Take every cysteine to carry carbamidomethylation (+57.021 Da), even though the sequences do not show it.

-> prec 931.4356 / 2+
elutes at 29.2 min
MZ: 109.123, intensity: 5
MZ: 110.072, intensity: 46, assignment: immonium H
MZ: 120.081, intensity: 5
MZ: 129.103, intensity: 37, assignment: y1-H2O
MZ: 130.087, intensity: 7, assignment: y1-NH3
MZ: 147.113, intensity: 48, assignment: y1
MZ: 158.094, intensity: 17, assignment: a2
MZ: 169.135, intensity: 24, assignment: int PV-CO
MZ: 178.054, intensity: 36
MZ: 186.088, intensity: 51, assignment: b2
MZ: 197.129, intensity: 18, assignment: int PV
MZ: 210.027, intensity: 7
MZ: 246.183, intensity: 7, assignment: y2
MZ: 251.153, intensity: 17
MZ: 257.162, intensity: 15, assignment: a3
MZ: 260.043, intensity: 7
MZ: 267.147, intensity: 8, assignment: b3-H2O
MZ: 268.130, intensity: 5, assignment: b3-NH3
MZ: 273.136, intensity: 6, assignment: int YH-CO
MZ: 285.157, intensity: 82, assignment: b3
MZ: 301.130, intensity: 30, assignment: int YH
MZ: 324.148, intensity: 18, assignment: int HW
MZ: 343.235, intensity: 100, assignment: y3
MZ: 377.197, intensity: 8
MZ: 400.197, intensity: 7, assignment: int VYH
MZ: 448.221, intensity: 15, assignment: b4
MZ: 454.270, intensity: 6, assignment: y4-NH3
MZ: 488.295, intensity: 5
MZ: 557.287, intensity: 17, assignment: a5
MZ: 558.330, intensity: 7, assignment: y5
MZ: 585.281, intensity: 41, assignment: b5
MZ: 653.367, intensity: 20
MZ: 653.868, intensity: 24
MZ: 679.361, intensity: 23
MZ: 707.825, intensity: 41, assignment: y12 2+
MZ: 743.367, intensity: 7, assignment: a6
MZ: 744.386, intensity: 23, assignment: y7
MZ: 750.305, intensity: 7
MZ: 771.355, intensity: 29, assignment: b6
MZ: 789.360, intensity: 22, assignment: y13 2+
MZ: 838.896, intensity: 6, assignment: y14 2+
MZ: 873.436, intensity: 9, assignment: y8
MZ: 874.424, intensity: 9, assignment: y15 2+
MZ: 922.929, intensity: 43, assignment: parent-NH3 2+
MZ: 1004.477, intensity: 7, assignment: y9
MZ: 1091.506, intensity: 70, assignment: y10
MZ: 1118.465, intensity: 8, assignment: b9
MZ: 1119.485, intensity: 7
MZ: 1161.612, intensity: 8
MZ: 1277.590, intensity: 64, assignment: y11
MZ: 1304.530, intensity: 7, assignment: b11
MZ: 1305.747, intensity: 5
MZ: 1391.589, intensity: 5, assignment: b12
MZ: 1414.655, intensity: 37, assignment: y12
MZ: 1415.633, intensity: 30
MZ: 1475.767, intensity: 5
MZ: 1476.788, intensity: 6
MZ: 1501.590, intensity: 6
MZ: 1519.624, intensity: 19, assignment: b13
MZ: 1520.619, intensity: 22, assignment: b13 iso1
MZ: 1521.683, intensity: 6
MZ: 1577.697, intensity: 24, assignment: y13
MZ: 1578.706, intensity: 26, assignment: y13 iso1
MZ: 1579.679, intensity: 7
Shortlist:
1) NAVYHWSMEGESQPVK (near certain, 99%)
Mods: none
Molecular formula: C82H120N22O26S
Precursor error: +5.5 ppm
From protein: Clathrin heavy chain 1 (CLTC, Q00610)
Observed mass: 1860.857 Da
Stretches of unproven order: G10-E11

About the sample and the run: Organism of origin: Homo sapiens. Sample conditions: strain: HUVEC; material: endothelial cell lysate immunoprecipitate; treatment: VEGF; time: 10 min; extract: control IP (mouse IgG); method: nanoLC-MS/MS Q Exactive, label-free DDA. Dissociation method: HCD.